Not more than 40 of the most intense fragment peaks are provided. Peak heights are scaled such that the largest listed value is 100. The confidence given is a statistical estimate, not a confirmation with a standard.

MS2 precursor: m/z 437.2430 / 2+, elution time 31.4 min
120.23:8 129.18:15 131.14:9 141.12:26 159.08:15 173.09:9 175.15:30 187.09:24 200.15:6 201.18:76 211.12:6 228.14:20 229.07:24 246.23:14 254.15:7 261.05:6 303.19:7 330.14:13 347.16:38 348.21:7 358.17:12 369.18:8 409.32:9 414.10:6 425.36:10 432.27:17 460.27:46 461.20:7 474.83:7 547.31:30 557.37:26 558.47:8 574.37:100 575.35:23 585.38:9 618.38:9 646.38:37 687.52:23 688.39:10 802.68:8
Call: ADINLTAR
ID confidence: near certain
Also possible: nothing close
PTMs: none; Formula: C36H64N12O13; Matched intensity: 56%; Bonds covered: 6 of 7; Protein: Heme biosynthesis protein HemY (BK022_17615, A0A1S1NY36); Residues: 2-9; Taxon: Methylorubrum extorquens; Observed mass: 872.471 Da; Order taken from the database: A1-D2
Matched peaks:
574.37,y5
460.27,y4
347.16,y3
175.15,y1
557.37,y5-NH3
187.09,b2
229.07,y2-NH3
687.52,y6
575.35,y5 iso1
228.14,y2-H2O
159.08,a2
246.23,y2
330.14,y3-NH3
688.39,y6 iso1
558.47,y5-NH3 iso1
461.20,y4 iso1
414.10,b4

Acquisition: Derived from Methylorubrum extorquens PA1. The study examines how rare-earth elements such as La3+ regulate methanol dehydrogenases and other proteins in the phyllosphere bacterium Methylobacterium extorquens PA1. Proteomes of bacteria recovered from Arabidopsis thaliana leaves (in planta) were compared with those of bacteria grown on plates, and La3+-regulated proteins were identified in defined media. Sample conditions: strain: PA1; material: bacterial cells; setting: in planta (Arabidopsis thaliana phyllosphere). Proteins were cut into peptides with trypsin. Note that the data were acquired on Orbitrap Fusion with HCD fragmentation. Fragment m/z values are accurate only to about 0.5.